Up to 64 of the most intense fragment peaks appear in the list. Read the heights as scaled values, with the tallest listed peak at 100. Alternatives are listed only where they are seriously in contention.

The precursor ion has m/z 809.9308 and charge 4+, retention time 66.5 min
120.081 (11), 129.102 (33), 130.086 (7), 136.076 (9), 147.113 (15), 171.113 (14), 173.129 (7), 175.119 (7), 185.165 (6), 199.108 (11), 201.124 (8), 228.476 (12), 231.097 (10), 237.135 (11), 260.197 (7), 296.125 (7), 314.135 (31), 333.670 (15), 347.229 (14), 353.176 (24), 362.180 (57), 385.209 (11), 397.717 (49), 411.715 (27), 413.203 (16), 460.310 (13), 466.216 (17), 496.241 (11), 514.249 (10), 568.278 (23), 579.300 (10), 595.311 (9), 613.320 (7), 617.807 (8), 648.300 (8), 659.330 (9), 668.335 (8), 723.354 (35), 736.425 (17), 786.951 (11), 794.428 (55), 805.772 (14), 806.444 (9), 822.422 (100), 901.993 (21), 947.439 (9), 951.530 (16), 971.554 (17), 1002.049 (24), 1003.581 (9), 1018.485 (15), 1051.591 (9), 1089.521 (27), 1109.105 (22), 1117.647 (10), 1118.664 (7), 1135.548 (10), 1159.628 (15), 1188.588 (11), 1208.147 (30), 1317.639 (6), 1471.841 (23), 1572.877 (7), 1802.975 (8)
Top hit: GRDHLSGVPTDVTVTETPEKNTESLILSLK 0.99
Modifications: none; Chemical formula: C139H234N38O50; Monoisotopic mass: 3235.6936 Da; Precursor error: +0.2 ppm; Bond coverage: 18 of 29; Source protein: Mitochondrial nucleoid-associated protein 1 (MTNAP1, Q9BSJ5); Species: Homo sapiens; Order taken from the database: G1-H4, T15-E16, P18-K20, N21-I26
Interpreted peaks:
  147.113 y1
  260.197 y2
  347.229 y3
  460.310 y4
  1117.647 y10
  1471.841 y13
  736.425 y13^2+
  1572.877 y14
  786.951 y14^2+
  1802.975 y16
  901.993 y16^2+
  951.530 y17^2+
  1002.049 y18^2+
  1051.591 y19^2+
  1109.105 y20^2+
  1159.628 y21^2+
  1208.147 y22^2+
  805.772 y22^3+
  466.216 b4
  579.300 b5
  333.670 b6^2+
  723.354 b7
  362.180 b7^2+
  822.422 b8
  411.715 b8^2+
  1135.548 b11
  568.278 b11^2+
  617.807 b12^2+
  668.335 b13^2+
  129.102 y1-H2O
  130.086 y1-NH3
  353.176 b7-H2O^2+
  659.330 b13-H2O^2+
  794.428 a8
  171.113 PT-CO internal
  173.129 LS-CO internal
  199.108 PT internal
  201.124 LS internal
  231.097 TE internal
  296.125 PTD-H2O internal
  314.135 PTD internal
  413.203 VPTD internal
  514.249 PTDVT internal
  613.320 PTDVTV internal
Likely interfering peptide: MATEVAADALGEEWK, 2+, precursor 810.88. Ions: y5 648.300, y9 1018.485, y10 1089.521, y11 1188.588, y12 1317.639

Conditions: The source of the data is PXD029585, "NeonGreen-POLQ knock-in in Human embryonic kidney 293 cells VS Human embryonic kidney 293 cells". The sample analysed here came from Homo sapiens. Experimental condition: strain: HEK-293T; material: nuclear extract; extract: mNeonGreen-Trap immunoprecipitation. The protease here was trypsin. Acquired on Orbitrap Exploris 480 with HCD.